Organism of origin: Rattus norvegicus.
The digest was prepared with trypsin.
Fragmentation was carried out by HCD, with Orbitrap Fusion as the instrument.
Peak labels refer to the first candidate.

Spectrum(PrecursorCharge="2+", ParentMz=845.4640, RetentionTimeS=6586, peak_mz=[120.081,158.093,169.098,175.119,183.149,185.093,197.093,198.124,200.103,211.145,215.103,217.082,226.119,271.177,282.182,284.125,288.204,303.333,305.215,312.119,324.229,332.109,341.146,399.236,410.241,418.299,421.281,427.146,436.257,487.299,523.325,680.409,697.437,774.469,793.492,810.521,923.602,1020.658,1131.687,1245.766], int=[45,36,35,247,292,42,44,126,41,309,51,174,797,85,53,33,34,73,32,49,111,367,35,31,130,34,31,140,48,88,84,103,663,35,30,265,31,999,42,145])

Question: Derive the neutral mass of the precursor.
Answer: 1688.913 Da = 2 × (m/z − 1.00728).

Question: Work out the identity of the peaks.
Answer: 175.119 y1 +R, 288.204 y2 +L, 487.299 y4 +AQ, 697.437 y6 +PI, 810.521 y7 +L, 923.602 y8 +I, 1020.658 y9 +P, 1245.766 y11 +PQ, 215.103 b2 +[Acetyl]-AT, 158.093 y1-NH3, 271.177 y2-NH3, 399.236 y3-NH3, 680.409 y6-NH3, 793.492 y7-NH3, 1131.687 y10-NH3, 197.093 b2-H2O, 312.119 b3-H2O, 427.146 b4-H2O, 183.149 int. PI-CO, 198.124 int. PQ-CO, 200.103 int. AQ, 211.145 int. PI, 217.082 int. TD, 226.119 int. PQ, 282.182 int. PIA, 324.229 int. PIL, 332.109 int. TDD, 341.146 int. DPQ, 410.241 int. PIAQ, 421.281 int. PILP, 436.257 int. PQPI, 523.325 int. PIAQL

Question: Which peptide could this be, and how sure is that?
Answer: [Acetyl]-ATDDPQPILPIAQLR (confidence 0.99)

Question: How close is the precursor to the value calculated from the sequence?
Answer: Computed m/z 845.4621, giving +2.2 ppm error.

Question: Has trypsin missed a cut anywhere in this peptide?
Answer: The peptide contains none.